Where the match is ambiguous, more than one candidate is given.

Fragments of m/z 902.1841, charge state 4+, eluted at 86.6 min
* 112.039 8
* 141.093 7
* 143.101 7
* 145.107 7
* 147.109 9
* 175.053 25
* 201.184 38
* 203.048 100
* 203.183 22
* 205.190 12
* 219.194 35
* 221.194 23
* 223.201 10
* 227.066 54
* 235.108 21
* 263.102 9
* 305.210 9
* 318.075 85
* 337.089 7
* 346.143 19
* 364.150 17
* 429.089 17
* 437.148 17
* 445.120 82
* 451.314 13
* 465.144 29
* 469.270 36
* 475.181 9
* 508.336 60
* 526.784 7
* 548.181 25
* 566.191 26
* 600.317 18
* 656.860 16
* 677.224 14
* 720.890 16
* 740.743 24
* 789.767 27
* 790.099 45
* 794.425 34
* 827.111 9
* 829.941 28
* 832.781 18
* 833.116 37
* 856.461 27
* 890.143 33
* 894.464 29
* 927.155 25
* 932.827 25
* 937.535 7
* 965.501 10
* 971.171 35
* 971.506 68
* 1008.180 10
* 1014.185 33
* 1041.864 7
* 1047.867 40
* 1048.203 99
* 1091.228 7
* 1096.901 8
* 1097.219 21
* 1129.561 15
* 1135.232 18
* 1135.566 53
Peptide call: [Acetyl]-C[Carbamidomethyl]DFTEDQTAEFK[iTRAQ8plex]EAFQLFDRTGDGK[iTRAQ8plex] 99%
PTMs: acetylation on the N-terminus, carbamidomethylation on C1, an iTRAQ 8-plex tag on K12 and an iTRAQ 8-plex tag on K25
Chemical formula: C144[13C]14H237N39[15N]2O53S
Error: -4.7 ppm
Intensity explained: 73%
Bond coverage: 21 of 24
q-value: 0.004
Neutral mass: 3604.707 Da
Residues whose order the peaks leave open: R20-D23
Marked peaks:
175.053  a1
203.048  b1
235.108  internal DF-CO
263.102  internal DF
305.210  whole tag
318.075  b2
346.143  internal DFT-H2O
364.150  internal DFT
437.148  a3
451.314  y1
465.144  b3
469.270  y6^2
508.336  y2
526.784  y7^2
548.181  b4-H2O
566.191  b4
600.317  y8^2
656.860  y9^2
677.224  b5-H2O
720.890  y10^2
740.743  y14^3
789.767  y15^3
790.099  y15^3+i
794.425  y11^2
829.941  y12^2
832.781  y16^3
833.116  y16^3+i
856.461  y17^3
890.143  y18^3
894.464  y13^2
932.827  y19^3
937.535  y6
971.171  y20^3
971.506  y20^3+i
1014.185  y21^3
1047.867  y22^3
1048.203  y22^3+i
1135.232  y24^3
1135.566  y24^3+i

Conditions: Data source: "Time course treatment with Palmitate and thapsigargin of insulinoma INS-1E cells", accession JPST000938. Sample from Rattus rattus. Rat INS-1E insulinoma cells were treated with palmitate or thapsigargin over a time course (0, 4, 16, 24 h) in biological duplicate, each set labelled with iTRAQ 8-plex. The study maps the beta-cell proteome response to lipotoxicity and ER stress. The digesting enzyme was trypsin. Spectra from LTQ Orbitrap Velos, fragmentation method HCD.